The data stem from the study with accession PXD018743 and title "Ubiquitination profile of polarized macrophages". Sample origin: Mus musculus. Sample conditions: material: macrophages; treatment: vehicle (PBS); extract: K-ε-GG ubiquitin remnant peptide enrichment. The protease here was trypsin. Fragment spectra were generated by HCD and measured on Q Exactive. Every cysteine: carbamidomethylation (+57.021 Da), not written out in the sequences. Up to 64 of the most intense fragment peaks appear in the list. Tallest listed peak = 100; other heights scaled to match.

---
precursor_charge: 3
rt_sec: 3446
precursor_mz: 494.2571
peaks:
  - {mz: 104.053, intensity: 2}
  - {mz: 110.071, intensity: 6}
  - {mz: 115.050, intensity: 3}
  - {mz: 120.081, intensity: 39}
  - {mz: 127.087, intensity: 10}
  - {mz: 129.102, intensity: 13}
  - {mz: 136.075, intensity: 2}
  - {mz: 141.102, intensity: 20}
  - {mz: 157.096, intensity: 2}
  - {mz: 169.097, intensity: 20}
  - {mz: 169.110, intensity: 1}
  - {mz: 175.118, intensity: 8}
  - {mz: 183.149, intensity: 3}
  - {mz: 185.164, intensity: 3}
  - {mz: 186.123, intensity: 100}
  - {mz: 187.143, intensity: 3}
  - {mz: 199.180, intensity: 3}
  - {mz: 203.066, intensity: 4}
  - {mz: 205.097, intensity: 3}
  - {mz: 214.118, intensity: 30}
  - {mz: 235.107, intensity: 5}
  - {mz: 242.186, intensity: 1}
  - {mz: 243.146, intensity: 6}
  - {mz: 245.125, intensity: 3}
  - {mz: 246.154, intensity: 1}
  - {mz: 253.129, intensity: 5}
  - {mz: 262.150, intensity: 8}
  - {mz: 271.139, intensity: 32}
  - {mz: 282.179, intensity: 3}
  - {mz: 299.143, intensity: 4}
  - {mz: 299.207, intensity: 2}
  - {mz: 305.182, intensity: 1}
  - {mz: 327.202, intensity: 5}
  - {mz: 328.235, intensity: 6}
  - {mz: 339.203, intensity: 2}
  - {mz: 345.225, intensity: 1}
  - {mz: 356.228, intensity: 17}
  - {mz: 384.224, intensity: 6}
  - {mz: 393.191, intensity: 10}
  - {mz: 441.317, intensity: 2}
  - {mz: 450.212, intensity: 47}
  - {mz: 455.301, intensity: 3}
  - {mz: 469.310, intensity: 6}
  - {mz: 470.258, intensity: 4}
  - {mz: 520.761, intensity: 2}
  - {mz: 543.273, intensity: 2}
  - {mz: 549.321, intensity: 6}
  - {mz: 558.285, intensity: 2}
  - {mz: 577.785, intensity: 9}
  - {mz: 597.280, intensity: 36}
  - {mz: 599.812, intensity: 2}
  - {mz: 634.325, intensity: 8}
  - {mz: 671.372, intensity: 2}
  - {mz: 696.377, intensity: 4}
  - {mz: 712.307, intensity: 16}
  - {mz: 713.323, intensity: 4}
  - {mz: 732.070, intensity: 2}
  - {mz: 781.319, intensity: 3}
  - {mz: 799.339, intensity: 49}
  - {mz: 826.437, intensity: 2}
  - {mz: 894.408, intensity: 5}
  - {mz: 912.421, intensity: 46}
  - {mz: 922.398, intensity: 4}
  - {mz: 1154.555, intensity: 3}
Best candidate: NVLK[+114.0429]ISDFGMSR
Certainty: 99%
Modifications: a diglycine remnant of ubiquitin on K4
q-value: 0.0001
Order not fixed by the main ion series: N1-V2
Peak assignments: 186.123 a2 | 799.339 y7 | 450.212 y4 | 912.421 y8 | 120.081 F immonium | 597.280 y5 | 214.118 b2 | 356.228 int LK[+114.0429] | 712.307 y6 | 393.191 y3 | 577.785 y9^2 | 634.325 y10^2 | 175.118 y1 | 262.150 y2 | 328.235 int LK[+114.0429]-CO | 469.310 int LK[+114.0429]I | 894.408 y8-H2O | 327.202 b3 | 203.066 int SD | 299.143 y5^2 | 245.125 y2-NH3 | 1154.555 y9 | 205.097 int FG | 104.053 M immonium | 299.207 a3 | 558.285 int K[+114.0429]ISD